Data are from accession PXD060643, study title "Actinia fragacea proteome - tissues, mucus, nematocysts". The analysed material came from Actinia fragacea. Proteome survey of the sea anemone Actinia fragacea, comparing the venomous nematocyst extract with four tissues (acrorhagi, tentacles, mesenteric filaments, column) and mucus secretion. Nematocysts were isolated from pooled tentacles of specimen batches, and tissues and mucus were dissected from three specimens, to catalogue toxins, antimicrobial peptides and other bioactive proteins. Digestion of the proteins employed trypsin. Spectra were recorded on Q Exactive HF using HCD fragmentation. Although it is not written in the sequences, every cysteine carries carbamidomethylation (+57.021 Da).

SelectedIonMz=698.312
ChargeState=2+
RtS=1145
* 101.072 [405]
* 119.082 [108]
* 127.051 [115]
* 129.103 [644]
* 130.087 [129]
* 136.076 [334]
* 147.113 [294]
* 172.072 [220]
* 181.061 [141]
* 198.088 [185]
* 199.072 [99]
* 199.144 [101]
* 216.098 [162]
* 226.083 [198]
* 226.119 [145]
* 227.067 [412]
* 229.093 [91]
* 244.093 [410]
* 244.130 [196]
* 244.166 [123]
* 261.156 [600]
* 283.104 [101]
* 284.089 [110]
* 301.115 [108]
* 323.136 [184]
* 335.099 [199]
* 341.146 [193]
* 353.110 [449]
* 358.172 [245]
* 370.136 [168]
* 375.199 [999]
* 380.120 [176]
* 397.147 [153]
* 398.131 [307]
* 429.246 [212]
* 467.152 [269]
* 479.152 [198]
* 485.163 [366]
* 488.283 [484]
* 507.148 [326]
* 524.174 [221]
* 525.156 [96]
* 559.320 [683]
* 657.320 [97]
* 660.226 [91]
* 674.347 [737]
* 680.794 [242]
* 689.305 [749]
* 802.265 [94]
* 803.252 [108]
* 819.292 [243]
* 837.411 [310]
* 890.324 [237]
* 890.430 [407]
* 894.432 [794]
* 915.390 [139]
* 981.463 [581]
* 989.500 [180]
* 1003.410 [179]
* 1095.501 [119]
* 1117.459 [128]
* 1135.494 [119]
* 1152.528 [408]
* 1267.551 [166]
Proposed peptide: QDGNSGYDALNNK
Posterior probability: 0.99
Mods: none; Chemical formula: C56H86N18O24; Intensity explained: 72%; Source protein: 60 kDa heat shock protein, mitochondrial-like (LOC116296731, A0A6P8HZE9); Residues whose order the peaks leave open: none
Peaks accounted for:
101.072,a1
129.103,y1-H2O
130.087,y1-NH3
136.076,immonium Y
147.113,y1
172.072,internal-GN
216.098,a2
226.083,b2-H2O
227.067,b2-NH3
229.093,internal-NN
244.093,b2
244.130,y2-NH3
261.156,y2
283.104,b3-H2O
284.089,b3-NH3
301.115,b3
358.172,y3-NH3
375.199,y3
397.147,b4-H2O
398.131,b4-NH3
485.163,b5-NH3
488.283,y4
559.320,y5
657.320,y6-NH3
674.347,y6
689.305,precursor-H2O^2+
819.292,b8-H2O
837.411,y7
890.324,b9-H2O
894.432,y8
981.463,y9
1003.410,b10-H2O
1095.501,y10
1117.459,b11-H2O
1135.494,y11-NH3
1152.528,y11
1267.551,y12